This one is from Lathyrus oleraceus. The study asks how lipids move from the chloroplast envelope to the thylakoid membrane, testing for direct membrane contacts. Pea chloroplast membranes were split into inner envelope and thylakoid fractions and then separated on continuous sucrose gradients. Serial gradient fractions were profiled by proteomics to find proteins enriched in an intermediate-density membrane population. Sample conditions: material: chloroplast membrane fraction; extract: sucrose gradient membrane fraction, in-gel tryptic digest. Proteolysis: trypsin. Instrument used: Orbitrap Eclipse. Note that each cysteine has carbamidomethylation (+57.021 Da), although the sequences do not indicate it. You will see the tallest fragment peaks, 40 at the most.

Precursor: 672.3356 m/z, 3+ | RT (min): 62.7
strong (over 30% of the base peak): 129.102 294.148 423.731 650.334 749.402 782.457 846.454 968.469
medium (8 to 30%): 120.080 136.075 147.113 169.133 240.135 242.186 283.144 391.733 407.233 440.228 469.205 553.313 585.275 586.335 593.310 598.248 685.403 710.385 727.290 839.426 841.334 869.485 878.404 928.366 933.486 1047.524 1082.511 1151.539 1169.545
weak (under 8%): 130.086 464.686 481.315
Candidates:
* KLPAANDEENSPVGWIM[+15.9949]K (confidence 99%)
Chemical formula: C88H139N23O29S
Intensity explained: 87%
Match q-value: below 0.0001
Measured neutral mass: 2013.985 Da
Fragment annotation: 147.11 = y1, 294.15 = y2, 407.23 = y3, 593.31 = y4, 650.33 = y5, 749.40 = y6, 846.45 = y7, 423.73 = y7++, 933.49 = y8, 1047.52 = y9, 242.19 = b2, 481.32 = b5, 710.39 = b7, 839.43 = b8, 968.47 = b9, 1082.51 = b10, 1169.55 = b11, 585.28 = b11++, 129.10 = y1-H2O, 130.09 = y1-NH3, 586.34 = y5-CH4SO, 685.40 = y6-CH4SO, 782.46 = y7-CH4SO, 391.73 = y7-CH4SO++, 869.49 = y8-CH4SO, 878.40 = y16-H2O++, 1151.54 = b11-H2O, 240.14 = int PAA, 440.23 = int PVGW, 469.21 = int PAAND, 553.31 = int PVGWI, 598.25 = int PAANDE